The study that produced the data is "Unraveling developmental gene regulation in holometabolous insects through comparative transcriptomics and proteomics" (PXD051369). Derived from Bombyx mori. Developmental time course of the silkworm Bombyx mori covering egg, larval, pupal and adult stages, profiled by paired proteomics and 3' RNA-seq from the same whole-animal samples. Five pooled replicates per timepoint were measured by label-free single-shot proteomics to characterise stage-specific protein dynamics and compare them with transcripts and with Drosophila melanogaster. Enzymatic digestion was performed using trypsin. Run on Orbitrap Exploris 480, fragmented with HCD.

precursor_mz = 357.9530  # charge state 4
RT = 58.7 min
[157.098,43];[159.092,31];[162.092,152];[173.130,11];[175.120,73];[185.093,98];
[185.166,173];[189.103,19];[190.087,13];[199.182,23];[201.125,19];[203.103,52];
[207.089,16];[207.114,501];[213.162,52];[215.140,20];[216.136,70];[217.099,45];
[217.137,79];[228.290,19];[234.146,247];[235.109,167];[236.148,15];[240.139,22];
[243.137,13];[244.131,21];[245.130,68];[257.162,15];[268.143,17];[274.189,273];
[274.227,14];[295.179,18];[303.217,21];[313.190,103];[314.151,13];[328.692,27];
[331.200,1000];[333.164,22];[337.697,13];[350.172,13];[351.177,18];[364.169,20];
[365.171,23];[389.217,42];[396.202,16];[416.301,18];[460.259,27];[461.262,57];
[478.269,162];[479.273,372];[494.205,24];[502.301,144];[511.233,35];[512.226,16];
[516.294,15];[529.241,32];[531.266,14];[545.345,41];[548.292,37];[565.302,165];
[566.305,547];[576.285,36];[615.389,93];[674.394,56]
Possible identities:
1. ERQDLIEELKR, highly likely
Elemental formula: C60H105N19O21; Theoretical neutral mass: 1427.7732 Da; Share of listed intensity explained: 6%; Protein: Multifunctional fusion protein (101741966, A0A8R1WLM8); Location: 46-56; Neutral mass: 1427.783 Da; Order not fixed by the main ion series: E1-D4
Peak assignments:
175.120 → y(1)
268.143 → b(2)-H2O
303.217 → y(2)
328.692 → y(5)-H2O++
337.697 → y(5)++
396.202 → b(3)-H2O
416.301 → y(3)
511.233 → b(4)-H2O
529.241 → b(4)
545.345 → y(4)
674.394 → y(5)